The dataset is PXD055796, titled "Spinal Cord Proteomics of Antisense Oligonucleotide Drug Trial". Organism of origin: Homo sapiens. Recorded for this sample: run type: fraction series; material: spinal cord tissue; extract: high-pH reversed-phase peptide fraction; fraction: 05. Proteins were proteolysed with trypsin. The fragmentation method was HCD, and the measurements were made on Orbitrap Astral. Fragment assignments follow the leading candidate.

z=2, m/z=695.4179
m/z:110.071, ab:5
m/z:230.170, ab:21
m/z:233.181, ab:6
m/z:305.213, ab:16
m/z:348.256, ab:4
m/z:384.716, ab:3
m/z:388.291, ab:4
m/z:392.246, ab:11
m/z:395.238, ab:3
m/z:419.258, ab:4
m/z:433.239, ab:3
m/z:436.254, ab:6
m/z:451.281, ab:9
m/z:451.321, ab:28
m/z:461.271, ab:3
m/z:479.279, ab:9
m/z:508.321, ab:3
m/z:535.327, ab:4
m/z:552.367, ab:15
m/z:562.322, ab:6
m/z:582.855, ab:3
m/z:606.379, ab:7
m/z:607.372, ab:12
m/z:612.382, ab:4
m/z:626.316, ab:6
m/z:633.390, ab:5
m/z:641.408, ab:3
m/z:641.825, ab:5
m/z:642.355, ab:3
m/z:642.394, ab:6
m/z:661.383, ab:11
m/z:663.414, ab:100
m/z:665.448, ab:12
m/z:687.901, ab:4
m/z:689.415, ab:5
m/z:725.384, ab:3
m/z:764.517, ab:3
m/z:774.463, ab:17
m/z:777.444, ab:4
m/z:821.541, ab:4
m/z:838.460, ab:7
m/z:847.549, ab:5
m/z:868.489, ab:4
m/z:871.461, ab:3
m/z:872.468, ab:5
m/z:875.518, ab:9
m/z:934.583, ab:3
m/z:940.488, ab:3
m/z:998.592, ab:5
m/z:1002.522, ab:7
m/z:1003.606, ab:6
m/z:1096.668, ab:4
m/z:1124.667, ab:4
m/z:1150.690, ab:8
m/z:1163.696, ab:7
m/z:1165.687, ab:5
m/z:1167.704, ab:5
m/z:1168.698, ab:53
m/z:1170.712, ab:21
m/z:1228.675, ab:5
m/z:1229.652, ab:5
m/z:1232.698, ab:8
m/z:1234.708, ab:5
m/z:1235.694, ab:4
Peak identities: y1 at 451.321, y2 at 552.367, y3 at 665.448, y4 at 764.517, y6 at 998.592, b1 at 392.246, b2 at 479.279, b3 at 626.316, b4 at 725.384, b5 at 838.460, y6-CH4SO at 934.583, b2-H2O at 461.271, b4-CH4SO at 661.383, b5-CH4SO at 774.463, b6-CH4SO at 875.518, a2 at 451.281, prec-CH4SO++ at 663.414, cleaved tag at 305.213
Sequence: (+304.21)-SSM(+15.99)VLTK(+304.21)
Confidence in the match: 0.99
Formula: C48[13C]14H110N10[15N]4O18S | Calculated mass: 1388.8194 Da | Intensity explained: 47% | Bond coverage: 6 of 6 | Precursor neutral mass: 1388.821 Da | Specificity: one end was not made by the enzyme